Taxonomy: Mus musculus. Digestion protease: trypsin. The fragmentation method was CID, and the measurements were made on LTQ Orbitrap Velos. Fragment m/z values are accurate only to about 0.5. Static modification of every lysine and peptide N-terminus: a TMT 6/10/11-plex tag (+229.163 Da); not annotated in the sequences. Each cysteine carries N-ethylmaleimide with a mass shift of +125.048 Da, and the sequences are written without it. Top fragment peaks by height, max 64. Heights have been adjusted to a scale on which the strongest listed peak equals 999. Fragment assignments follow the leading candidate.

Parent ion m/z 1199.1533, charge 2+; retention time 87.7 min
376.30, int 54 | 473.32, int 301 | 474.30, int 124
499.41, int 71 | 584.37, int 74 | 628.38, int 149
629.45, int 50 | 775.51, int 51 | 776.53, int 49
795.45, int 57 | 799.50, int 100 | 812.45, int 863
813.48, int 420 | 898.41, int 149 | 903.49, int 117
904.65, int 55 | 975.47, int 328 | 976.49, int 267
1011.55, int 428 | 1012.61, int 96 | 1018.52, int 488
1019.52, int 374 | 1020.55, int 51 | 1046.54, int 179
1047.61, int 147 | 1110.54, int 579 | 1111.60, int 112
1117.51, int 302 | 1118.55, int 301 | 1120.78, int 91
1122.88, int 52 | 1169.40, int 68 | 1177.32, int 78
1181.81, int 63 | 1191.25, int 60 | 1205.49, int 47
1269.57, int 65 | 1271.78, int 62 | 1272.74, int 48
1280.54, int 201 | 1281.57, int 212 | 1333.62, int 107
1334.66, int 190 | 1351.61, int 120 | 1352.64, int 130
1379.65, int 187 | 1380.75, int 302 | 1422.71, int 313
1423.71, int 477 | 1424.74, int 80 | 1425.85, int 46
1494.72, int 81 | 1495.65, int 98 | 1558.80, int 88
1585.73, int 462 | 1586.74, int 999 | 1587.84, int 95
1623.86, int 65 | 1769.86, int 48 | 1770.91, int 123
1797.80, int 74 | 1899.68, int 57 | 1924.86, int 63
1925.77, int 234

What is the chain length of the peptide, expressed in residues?
Its length is 17 residues.

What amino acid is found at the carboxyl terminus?
K = lysine.

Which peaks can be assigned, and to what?
m/z 376.30: y1
m/z 473.32: y2
m/z 474.30: y2+i
m/z 499.41: b3
m/z 584.37: y3-NH3
m/z 628.38: b4
m/z 629.45: b4+i
m/z 775.51: b5
m/z 795.45: y5-NH3
m/z 812.45: y5
m/z 813.48: y5+i
m/z 903.49: b6
m/z 904.65: b6+i
m/z 975.47: y6
m/z 1018.52: b7
m/z 1019.52: b7+i
m/z 1046.54: y7
m/z 1047.61: y7+i
m/z 1117.51: b8
m/z 1280.54: y9
m/z 1333.62: b10-H2O
m/z 1334.66: b10-NH3
m/z 1351.61: b10
m/z 1379.65: y10
m/z 1422.71: b11
m/z 1494.72: y11
m/z 1585.73: b12
m/z 1769.86: y13
m/z 1924.86: b15

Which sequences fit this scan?
GLVEFQDVSFAYPNQPK
P(correct): 0.99

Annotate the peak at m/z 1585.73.
The ion b12 gives the peak at m/z 1585.73; it corresponds to the first 12 residues (GLVEFQDVSFAY), charge 1+.

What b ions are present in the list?
b3, b4, b5, b6, b7, b8, b10, b11, b12 and b15.